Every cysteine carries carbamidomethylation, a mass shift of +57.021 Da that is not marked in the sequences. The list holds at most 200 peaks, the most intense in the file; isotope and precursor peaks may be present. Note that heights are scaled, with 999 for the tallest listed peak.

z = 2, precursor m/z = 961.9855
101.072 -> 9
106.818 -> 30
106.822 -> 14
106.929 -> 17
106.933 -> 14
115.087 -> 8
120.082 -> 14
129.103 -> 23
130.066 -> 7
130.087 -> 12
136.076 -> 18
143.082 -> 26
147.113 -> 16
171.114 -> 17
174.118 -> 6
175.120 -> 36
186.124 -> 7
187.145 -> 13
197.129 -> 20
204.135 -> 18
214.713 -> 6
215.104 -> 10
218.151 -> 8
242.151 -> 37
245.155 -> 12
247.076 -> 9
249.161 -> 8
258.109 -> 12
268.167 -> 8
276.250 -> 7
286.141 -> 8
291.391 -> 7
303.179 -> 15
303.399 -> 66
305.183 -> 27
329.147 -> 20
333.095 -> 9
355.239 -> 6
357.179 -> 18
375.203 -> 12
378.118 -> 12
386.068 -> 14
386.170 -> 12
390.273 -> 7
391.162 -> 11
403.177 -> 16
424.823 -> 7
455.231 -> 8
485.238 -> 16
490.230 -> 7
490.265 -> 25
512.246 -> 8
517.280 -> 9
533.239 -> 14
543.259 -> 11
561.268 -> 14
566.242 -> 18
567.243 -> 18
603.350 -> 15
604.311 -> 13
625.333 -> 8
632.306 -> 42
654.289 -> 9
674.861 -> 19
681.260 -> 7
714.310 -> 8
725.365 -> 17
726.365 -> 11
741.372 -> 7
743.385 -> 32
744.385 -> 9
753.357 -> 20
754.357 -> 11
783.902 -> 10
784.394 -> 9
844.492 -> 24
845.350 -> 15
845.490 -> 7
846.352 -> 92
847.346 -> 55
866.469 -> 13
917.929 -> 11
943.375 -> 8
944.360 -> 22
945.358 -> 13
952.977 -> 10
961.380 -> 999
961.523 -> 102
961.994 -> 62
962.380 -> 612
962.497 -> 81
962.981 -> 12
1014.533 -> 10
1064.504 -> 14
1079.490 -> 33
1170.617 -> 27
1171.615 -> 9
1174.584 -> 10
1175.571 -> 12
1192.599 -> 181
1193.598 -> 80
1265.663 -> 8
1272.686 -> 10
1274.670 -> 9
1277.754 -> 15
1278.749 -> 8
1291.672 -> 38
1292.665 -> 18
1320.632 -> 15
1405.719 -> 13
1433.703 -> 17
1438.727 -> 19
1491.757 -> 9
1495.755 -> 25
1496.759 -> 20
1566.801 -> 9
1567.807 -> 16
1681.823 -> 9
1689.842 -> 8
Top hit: AAVDAGFVPNDLQIGQTGK plus a sodium ion in place of a proton (+21.982 Da), site not determined
Reliability: highly likely
Assignments: 101.072 imm Q, 115.087 a2, 120.082 imm F, 129.103 y1-H2O, 130.087 y1-NH3, 143.082 b2, 147.113 y1, 186.124 y2-H2O, 204.135 y2, 242.151 b3, 286.141 int(AVD), 305.183 y3, 357.179 b4, 375.203 int(AGFV), 391.162 int(DAGF), 485.238 b6, 490.265 y5, 603.350 y6, 604.311 a7, 632.306 b7, 783.902 y15²⁺, 844.492 y8, 845.490 y8 isotope, 952.977 parent-H2O²⁺, 961.994 parent²⁺, 962.497 parent²⁺ isotope, 1079.490 b11, 1174.584 y11-H2O, 1175.571 y11-NH3, 1192.599 y11, 1193.598 y11 isotope, 1291.672 y12, 1292.665 y12 isotope, 1320.632 b13, 1405.719 a14, 1433.703 b14, 1438.727 y13, 1495.755 y14, 1496.759 y14 isotope, 1566.801 y15, 1567.807 y15 isotope, 1681.823 y16

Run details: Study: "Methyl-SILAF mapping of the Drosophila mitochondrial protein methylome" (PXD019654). Source organism: Drosophila melanogaster. The study maps mitochondrial protein methylation in Drosophila larvae using stable isotope labelling of amino acids in flies (methyl-SILAF) on holidic food. These runs appear to test whether folate species contribute methyl groups to proteins: larvae were fed heavy-labelled serine and total lysates were compared with a background run. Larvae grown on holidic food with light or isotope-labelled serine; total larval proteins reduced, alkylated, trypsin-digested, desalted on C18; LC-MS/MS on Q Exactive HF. Proteolysis was carried out with trypsin. Fragmentation was done with HCD.